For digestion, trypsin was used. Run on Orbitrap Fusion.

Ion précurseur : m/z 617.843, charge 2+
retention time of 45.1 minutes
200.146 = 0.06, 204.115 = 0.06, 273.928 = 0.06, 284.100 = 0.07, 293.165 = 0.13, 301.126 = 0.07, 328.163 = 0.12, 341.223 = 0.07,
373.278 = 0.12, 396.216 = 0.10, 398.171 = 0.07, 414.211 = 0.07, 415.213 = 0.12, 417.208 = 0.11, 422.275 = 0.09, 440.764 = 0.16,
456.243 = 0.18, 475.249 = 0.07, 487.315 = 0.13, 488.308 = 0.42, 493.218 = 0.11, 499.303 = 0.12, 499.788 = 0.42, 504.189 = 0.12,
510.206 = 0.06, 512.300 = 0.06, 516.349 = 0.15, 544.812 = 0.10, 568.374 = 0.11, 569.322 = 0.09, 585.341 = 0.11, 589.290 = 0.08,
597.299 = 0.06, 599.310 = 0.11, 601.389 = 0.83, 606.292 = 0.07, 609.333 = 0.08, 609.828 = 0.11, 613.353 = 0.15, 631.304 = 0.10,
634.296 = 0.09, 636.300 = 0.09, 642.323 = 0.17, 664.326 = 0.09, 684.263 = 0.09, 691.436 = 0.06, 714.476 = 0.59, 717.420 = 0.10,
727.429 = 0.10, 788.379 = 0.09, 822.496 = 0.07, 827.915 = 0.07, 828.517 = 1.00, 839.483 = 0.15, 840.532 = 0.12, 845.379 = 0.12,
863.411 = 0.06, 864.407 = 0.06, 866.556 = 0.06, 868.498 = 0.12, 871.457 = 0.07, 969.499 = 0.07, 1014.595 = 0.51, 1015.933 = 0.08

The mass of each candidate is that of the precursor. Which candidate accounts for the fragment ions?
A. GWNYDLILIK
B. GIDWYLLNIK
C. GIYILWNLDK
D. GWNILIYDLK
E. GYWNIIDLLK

Option E: GYWNIIDLLK. Count the b and y ions that match: 2 for A, 1 for B, 0 for C, 0 for D and 7 for E.

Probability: 99%
Labelled peaks: 301.126: internal WN; 373.278: y3; 414.211: internal WNI; 456.243: internal NIID; 488.308: y4; 504.189: b4-NH3; 601.389: y5; 609.333: parent-NH3 2+; 634.296: b5; 714.476: y6; 828.517: y7; 845.379: b7-NH3; 1014.595: y8